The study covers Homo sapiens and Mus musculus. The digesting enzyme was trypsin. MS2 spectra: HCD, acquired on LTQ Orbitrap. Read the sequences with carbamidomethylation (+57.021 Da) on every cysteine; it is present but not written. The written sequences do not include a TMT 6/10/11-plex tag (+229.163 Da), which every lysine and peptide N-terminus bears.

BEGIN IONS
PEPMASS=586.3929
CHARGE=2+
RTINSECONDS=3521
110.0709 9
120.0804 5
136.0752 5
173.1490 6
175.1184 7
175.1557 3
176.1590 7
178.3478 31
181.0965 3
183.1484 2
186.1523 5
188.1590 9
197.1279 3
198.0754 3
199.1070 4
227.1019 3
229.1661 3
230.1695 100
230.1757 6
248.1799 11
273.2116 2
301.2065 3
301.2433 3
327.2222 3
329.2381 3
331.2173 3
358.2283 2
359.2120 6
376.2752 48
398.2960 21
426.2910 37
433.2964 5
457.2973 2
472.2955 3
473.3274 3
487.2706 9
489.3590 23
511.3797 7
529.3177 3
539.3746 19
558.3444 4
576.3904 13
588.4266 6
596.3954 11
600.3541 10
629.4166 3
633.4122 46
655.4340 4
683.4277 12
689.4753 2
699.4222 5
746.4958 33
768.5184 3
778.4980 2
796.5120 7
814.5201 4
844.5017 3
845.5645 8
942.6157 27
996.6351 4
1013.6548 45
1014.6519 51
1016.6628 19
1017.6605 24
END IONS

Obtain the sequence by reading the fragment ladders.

The precursor appears at m/z 586.3929 with charge 2+; its neutral mass is 1170.771 Da.

y-ion ladder, read starting at the C-terminus, from H2O plus a proton (19.018):
y1 376.2752: +357.2574 = K(+229.16)
y2 489.3590: +113.0838 = L/I
y3 576.3904: +87.0314 = S
y4 633.4122: +57.0218 = G
y5 746.4958: +113.0836 = L/I
y6 845.5645: +99.0687 = V
Delta mass, final y ion to intact peptide (MH+): 326.21 = P with the terminal +229.16

With a proton (1.007) as the starting point, the b ladder from the N-terminus reads:
b1 327.2222: +326.2149 = P with the terminal +229.16
b2 426.2910: +99.0688 = V
b3 539.3746: +113.0836 = L/I
b4 596.3954: +57.0208 = G
b5 683.4277: +87.0323 = S
b6 796.5120: +113.0843 = L/I
Gap between the last b ion and the whole peptide (MH+, less water): 357.26 = K(+229.16)

PVIGSLK is the matched peptide, and its calculated mass is 1170.774 Da. The steps do not tell L from I, so the letters chosen there are not shown by the ladders.

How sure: 0.90
Also possible: PVLGSIK - 0.05
Ions assigned (top candidate):
  230.17 whole tag
  327.22 b1+
  376.28 y1+
  398.30 a2+
  426.29 b2+
  489.36 y2+
  511.38 a3+
  539.37 b3+
  576.39 y3+
  596.40 b4+
  633.41 y4+
  655.43 a5+
  683.43 b5+
  746.50 y5+
  768.52 a6+
  778.50 b6-H2O+
  796.51 b6+
  845.56 y6+